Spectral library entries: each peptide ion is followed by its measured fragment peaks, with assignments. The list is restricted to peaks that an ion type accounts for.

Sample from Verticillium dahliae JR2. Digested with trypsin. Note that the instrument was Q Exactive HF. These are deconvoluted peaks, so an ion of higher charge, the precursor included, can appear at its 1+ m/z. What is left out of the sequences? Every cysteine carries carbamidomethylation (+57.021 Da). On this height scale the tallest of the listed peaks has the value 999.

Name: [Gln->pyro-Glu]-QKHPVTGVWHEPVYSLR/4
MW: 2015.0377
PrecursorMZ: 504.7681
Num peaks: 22
159.092 308 immonium W
169.134 364 internal PV-CO
175.119 220 y1
197.128 122 internal PV
222.124 80 b2-H2O
267.109 89 internal HE
324.146 126 internal WH
359.183 344 b3-H2O
367.711 82 y6++
375.237 267 y3
377.192 95 b3
453.188 45 internal WHE
538.299 590 y4
545.319 780 a5
573.312 75 b5
577.300 51 b10++
637.367 135 y5
734.420 999 y6
863.462 195 y7
1000.520 83 y8
1153.584 47 b10
1282.631 101 b11
Estimated confidence: 0.99

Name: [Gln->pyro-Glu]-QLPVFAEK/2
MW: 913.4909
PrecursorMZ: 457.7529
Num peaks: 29
70.066 515 immonium P
72.082 16 immonium V
84.045 39 a1
84.081 69 immonium K-NH3
86.097 171 immonium L/I
120.082 47 immonium F
129.103 144 y1-H2O
130.087 90 y1-NH3
147.113 190 y1
191.118 16 internal FA-CO
197.129 679 a2
201.089 18 internal AE
219.113 74 internal FA
225.124 56 b2
247.145 15 internal VF
258.145 127 y2-H2O
276.155 150 y2
318.182 18 internal VFA
322.176 117 b3
344.197 58 internal PVF
347.192 237 y3
348.156 42 internal FAE
393.250 49 a4
415.235 48 internal PVFA
421.245 36 b4
494.262 729 y4
544.278 42 internal PVFAE
593.331 284 y5
690.383 999 y6
Estimated confidence: 0.99

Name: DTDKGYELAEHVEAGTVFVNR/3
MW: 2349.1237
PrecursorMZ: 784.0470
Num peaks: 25
175.119 80 y1
201.087 65 internal AE
244.129 94 internal DK
258.109 91 internal EAG
357.177 120 internal VEAG
488.220 81 b9-H2O++
535.301 88 y4
634.371 58 y5
792.438 311 y7
863.475 326 y8
975.494 56 y9-NH3
992.516 800 y9
1079.508 999 b20-H2O++
1091.585 352 y10
1122.495 232 b10
1228.646 145 y11
1231.560 84 a11
1259.554 429 b11
1358.615 95 b12
1428.719 80 y13
1487.664 112 b13
1558.708 64 b14
1670.847 66 y15
1890.936 474 y17
2134.045 63 y19
Estimated confidence: 0.99

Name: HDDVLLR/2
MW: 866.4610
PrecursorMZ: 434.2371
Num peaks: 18
72.082 88 immonium V
86.097 259 immonium L/I
110.072 999 immonium H
158.092 40 y1-NH3
175.119 219 y1
253.093 226 b2
271.175 58 y2-NH3
288.203 24 y2
330.129 31 internal DDV
368.120 39 b3
384.261 26 y3-NH3
401.285 30 y3
467.184 49 b4
500.356 166 y4
580.272 48 b5
615.383 225 y5
730.410 362 y6
867.466 616 precursor
Estimated confidence: 0.99

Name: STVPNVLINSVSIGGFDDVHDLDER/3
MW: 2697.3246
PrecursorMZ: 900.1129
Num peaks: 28
189.088 96 b2
212.103 474 internal PN
270.145 240 b3-H2O
304.162 624 y2
311.172 752 internal VPN
419.189 67 y3
424.257 406 internal PNVL
532.272 172 y4
537.341 156 internal PNVLI
647.299 159 y5
651.378 52 internal PNVLIN
744.344 61 y13++
784.357 326 y6
787.860 138 y14++
883.428 159 y7
998.456 128 y8
1113.483 138 y9
1260.543 68 y10
1317.567 268 y11
1374.593 999 y12
1487.678 86 y13
1574.712 476 y14
1673.763 53 y15
1760.812 144 y16
1874.852 521 y17
1987.936 349 y18
2101.021 253 y19
2411.177 557 y22
Estimated confidence: 0.99